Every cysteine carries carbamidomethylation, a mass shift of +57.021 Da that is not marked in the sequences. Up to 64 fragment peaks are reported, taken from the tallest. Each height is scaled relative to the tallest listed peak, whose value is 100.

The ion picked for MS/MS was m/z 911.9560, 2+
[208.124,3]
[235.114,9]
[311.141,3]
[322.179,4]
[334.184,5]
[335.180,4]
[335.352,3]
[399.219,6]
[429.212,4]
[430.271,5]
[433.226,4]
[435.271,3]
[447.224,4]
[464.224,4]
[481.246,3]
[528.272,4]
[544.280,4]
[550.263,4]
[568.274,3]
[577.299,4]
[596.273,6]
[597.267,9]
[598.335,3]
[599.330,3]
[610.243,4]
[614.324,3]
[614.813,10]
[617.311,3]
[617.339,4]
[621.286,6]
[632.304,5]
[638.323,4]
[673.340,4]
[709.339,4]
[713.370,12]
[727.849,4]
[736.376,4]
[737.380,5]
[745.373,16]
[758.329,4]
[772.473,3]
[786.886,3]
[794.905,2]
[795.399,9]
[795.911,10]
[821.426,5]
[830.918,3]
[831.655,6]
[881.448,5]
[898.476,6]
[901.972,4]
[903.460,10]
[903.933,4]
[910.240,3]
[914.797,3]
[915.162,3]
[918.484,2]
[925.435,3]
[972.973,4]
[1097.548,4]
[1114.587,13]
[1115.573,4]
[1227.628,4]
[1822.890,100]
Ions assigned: 435.271 (y3 +LFR), 598.335 (y4 +Y), 713.370 (y5 +D), 898.476 (y7 +GK), 1227.628 (y10 +LSE), 614.324 (y10++), 745.373 (y12++ +FD), 794.905 (y13++ +V), 481.246 (b4), 596.273 (b5 +D), 925.435 (b8 +LSE), 881.448 (y7-NH3), 736.376 (y12-H2O++), 821.426 (y14-H2O++), 568.274 (a5)
Matches: {"YAVFDLSEGKDYLFR": "very strong"}
Mods: none; Molecular formula: C86H123N19O25; Calculated mass: 1821.8938 Da; Intensity explained: 19%; Bond coverage: 8 of 14; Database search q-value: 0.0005; Measured neutral mass: 1821.897 Da

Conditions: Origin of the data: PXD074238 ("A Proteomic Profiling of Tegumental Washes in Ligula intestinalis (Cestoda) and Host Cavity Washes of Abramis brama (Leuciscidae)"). Conditions of this sample: extract: PBS wash with protease inhibitors. Enzyme used for proteolysis: trypsin. The data come from timsTOF Pro.